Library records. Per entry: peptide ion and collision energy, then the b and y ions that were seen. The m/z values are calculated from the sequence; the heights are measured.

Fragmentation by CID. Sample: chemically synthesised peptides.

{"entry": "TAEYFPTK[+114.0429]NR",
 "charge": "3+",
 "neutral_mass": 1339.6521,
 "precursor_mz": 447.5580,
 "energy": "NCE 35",
 "m_z": [145.085,173.092,175.119,266.154,289.162,302.135,316.677,365.204,438.738,465.198,520.270,531.300,583.777,584.791,612.266,620.309,632.347,709.319,729.400,876.469],
 "int": [18.99,25.00,2.00,1.00,5.00,5.00,10.00,29.00,11.00,4.00,17.00,7.00,2.00,100.00,8.00,8.00,17.00,8.00,12.00,2.00],
 "label": ["y2^2+","b2","y1","y3^2+","y2","b3","y4^2+","y5^2+","y6^2+","b4","y7^2+","y3","b9^2+","y8^2+","b5","y9^2+","y4","b6","y5","y6"]}

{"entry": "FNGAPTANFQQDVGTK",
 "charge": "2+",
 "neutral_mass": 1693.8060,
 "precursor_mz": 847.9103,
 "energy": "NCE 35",
 "m_z": [248.160,262.119,305.182,319.140,390.177,404.250,519.277,554.275,588.278,604.799,647.336,653.325,659.315,688.844,717.355,773.358,774.376,775.394,922.463,1036.506,1048.485,1107.543,1176.543,1291.570,1305.643,1376.680,1390.639,1433.702,1447.660,1547.745,1548.708],
 "int": [5.00,3.33,8.33,10.00,8.33,8.33,10.00,1.67,31.67,1.67,11.66,56.69,10.00,6.67,43.33,8.33,16.66,15.00,13.33,20.00,3.33,36.67,26.66,8.33,100.00,1.67,6.67,5.00,16.66,6.67,15.00],
 "label": ["y2","b2","y3","b3","b4","y4","y5","y10^2+","b6","y11^2+","y6","y12^2+","b7","y13^2+","y14^2+","b8","y15^2+","y7","y8","y9","b10","y10","b11","b12","y12","y13","b13","y14","b14","y15","b15"]}

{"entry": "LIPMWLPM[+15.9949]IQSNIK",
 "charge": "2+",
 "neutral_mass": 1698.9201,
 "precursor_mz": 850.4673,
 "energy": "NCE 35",
 "m_z": [641.348,737.383,754.432,946.503,1059.587,1245.666,1473.759],
 "int": [4.00,100.00,9.00,15.00,4.00,2.00,1.00],
 "label": ["b5","y12^2+","b6","y8","y9","y10","y12"]}

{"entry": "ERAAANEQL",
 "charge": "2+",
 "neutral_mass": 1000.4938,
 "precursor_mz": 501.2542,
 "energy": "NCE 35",
 "m_z": [260.160,286.151,357.188,371.678,389.203,428.225,435.707,436.733,574.283,613.305,716.357,742.348,870.406],
 "int": [7.00,2.00,3.00,9.00,2.00,6.00,100.00,27.00,2.00,7.00,3.00,17.00,7.00],
 "label": ["y2","b2","b3","b7^2+","y3","b4","b8^2+","y8^2+","y5","b6","y7","b7","b8"]}

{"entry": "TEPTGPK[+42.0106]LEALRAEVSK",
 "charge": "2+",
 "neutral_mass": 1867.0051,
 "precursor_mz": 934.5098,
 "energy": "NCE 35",
 "m_z": [333.213,533.293,689.394,691.904,720.414,753.378,768.407,770.938,802.478,817.941,819.465,861.457,866.462,873.515,995.504,1002.558,1066.542,1115.642,1179.626,1285.747,1335.727,1382.800,1406.764,1439.822,1535.806,1540.869,1634.875,1637.922],
 "int": [1.00,2.00,4.00,6.00,14.00,3.00,1.00,2.00,4.00,4.00,100.00,3.00,1.00,6.00,1.00,6.00,1.00,4.00,2.00,1.00,2.00,5.00,1.00,5.00,4.00,2.00,5.00,2.00],
 "label": ["y3","y5","y6","y12^2+","y13^2+","b7","b14^2+","y14^2+","y7","b15^2+","y15^2+","b16^2+","b8","y8","b9","y9","b10","y10","b11","y11","b12","y12","b13","y13","b14","y14","b15","y15"]}

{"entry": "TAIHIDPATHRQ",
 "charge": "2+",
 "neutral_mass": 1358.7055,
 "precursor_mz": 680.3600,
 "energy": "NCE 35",
 "m_z": [286.176,303.178,423.235,440.236,529.275,536.319,537.776,541.284,594.318,607.325,612.321,629.836,651.346,709.374,819.436,824.401,920.484,937.485,1057.542,1074.544,1213.644],
 "int": [1.00,2.00,16.00,5.00,1.00,18.01,36.01,3.00,18.99,23.00,3.00,2.00,54.98,100.00,2.00,35.01,2.00,22.00,2.00,6.00,5.00],
 "label": ["b3","y2","b4","y3","b10^2+","b5","y9^2+","y4","y10^2+","b11^2+","y5","y11^2+","b6","y6","b8","y7","b9","y8","b10","y9","b11"]}